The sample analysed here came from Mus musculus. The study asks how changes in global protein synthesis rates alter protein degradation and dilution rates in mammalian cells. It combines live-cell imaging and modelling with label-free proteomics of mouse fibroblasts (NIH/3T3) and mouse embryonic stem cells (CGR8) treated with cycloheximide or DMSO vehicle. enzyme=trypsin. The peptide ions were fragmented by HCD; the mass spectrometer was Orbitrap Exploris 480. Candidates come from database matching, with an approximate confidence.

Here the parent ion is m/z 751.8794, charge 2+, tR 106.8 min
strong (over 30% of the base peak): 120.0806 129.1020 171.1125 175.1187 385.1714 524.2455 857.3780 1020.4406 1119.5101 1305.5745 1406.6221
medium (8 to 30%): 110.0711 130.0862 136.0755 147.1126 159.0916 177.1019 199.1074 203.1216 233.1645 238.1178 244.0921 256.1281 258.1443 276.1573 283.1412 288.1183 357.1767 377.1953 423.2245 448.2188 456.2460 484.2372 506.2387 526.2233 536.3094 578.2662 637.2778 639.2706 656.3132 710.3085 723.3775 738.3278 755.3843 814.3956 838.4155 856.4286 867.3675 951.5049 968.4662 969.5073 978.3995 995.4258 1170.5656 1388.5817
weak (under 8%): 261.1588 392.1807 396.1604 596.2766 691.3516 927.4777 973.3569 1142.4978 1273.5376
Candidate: GFKDQIYDIFQ[Deamidated]K
Conf.: very strong, 98%
PTMs: deamidation on Q11
Molecular formula: C71H103N15O21
Error: -0.7 ppm
Matched intensity: 32%
Backbone bonds with an ion: 9 of 11
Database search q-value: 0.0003
From protein: Eukaryotic initiation factor 4A-I (Eif4a1, P60843)
Residues: 191-202
Species: Mus musculus
Order not fixed by the main ion series: F2-K3, Y7-D8
Peak labels:
  120.0806 immonium F
  129.1020 y1-H2O
  130.0862 y1-NH3
  136.0755 immonium Y
  147.1126 y1
  177.1019 a2
  258.1443 y2-H2O
  276.1573 y2
  357.1767 DQI internal
  392.1807 IYD internal
  423.2245 y3
  448.2188 b4
  484.2372 b8^2+
  536.3094 y4
  723.3775 y11^2+
  814.3956 y6
  927.4777 y7
  1170.5656 y9